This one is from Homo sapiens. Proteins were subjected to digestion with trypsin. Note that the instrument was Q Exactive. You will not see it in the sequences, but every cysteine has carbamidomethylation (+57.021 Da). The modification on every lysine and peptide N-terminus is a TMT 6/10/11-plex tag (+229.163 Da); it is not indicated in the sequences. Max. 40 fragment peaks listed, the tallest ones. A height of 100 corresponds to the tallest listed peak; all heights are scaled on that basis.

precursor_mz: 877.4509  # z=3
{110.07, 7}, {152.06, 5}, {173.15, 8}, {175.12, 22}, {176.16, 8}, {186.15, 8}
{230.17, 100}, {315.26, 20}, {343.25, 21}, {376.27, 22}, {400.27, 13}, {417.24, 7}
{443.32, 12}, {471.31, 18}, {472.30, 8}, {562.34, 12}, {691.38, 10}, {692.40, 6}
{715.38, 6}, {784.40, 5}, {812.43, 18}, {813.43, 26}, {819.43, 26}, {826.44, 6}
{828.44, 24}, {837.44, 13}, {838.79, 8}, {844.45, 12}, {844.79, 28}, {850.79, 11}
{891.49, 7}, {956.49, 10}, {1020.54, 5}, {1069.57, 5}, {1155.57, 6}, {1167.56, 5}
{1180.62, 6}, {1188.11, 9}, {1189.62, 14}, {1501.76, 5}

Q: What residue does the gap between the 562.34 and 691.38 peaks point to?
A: For a gap of 129.04, the match is glutamate (E), with residue mass 129.04.

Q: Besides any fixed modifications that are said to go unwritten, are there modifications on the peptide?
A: Yes, record phosphorylation on S5.

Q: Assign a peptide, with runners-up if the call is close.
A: IEENS[+79.9663]LKEEESIEGEK, probability 99%

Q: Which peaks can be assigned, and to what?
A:
230.17: tag ion
315.26: a1
343.25: b1
376.27: y1
472.30: b2
562.34: y3
691.38: y4
692.40: b8-H3PO4^2
715.38: b4
784.40: b5-H3PO4
844.79: p-H3PO4^3
891.49: y6
1020.54: y7

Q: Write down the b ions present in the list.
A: b1, b2 and b4.

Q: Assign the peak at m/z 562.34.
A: You are looking at y3 at m/z 562.34, which corresponds to the last 3 residues (GEK), charge 1+.

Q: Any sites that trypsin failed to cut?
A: Cleavage was missed after K7, for a total of 1.

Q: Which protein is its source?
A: Chromodomain-helicase-DNA-binding protein 4 (CHD4, Q14839), residues 1566 to 1581.